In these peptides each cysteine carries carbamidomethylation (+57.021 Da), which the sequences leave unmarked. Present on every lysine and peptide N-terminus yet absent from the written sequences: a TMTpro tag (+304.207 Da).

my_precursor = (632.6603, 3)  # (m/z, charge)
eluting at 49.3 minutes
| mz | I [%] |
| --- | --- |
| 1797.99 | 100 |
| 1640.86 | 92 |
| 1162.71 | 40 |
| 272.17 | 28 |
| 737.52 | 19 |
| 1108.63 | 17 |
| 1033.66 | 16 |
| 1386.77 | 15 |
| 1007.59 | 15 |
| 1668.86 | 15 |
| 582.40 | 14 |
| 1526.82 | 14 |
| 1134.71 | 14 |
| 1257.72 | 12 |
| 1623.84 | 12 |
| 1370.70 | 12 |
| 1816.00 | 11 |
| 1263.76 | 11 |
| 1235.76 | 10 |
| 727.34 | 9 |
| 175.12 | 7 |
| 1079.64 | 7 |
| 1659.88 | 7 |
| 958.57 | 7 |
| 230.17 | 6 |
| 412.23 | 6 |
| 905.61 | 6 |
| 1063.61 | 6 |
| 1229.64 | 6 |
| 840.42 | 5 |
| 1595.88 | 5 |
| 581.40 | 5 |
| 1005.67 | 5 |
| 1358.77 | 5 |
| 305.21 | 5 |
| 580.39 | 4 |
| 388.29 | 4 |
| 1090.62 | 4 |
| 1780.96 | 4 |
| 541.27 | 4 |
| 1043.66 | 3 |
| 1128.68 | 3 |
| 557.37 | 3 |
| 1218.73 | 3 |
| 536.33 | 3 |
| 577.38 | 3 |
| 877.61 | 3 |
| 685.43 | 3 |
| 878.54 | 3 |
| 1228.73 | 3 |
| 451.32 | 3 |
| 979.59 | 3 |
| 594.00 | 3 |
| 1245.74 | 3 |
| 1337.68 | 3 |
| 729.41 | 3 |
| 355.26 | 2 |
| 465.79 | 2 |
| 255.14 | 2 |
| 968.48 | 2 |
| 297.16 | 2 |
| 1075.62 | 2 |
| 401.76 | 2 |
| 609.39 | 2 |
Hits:
1. RIQQQLGEEAS[+79.9663]PR - very strong, 99%
Calculated mass: 1894.9587 Da | Precursor mass error: +0.2 ppm | Intensity explained: 22% | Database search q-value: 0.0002 | Source protein: Rho guanine nucleotide exchange factor 40 (Arhgef40, Q3UPH7) | Location: 949-961 | Order not shown by the fragments: R1-Q5
Peak labels: 175.12 -> y1, 255.14 -> y2-NH3, 272.17 -> y2, 305.21 -> intact tag, 412.23 -> y4-H3PO4, 536.33 -> b6^2+, 541.27 -> y5-H3PO4, 557.37 -> b2-NH3, 685.43 -> b3-NH3, 727.34 -> y7-H3PO4, 729.41 -> b10^2+, 840.42 -> y8-H3PO4, 958.57 -> b5, 968.48 -> y9-H3PO4, 1128.68 -> b7, 1257.72 -> b8, 1337.68 -> y12-H3PO4, 1358.77 -> a9, 1386.77 -> b9, 1526.82 -> b11-H3PO4

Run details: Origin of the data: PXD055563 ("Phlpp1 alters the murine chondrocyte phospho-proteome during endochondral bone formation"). Taxon: Mus musculus. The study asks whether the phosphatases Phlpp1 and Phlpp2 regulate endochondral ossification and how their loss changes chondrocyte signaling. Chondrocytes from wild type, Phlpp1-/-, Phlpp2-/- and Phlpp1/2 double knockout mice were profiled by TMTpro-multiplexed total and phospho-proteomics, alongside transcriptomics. Sample details: material: chondrocytes; extract: phosphopeptide enriched (Fe-NTA); fraction: 03. Cleavage enzyme: trypsin. Instrument of acquisition: Orbitrap Fusion Lumos.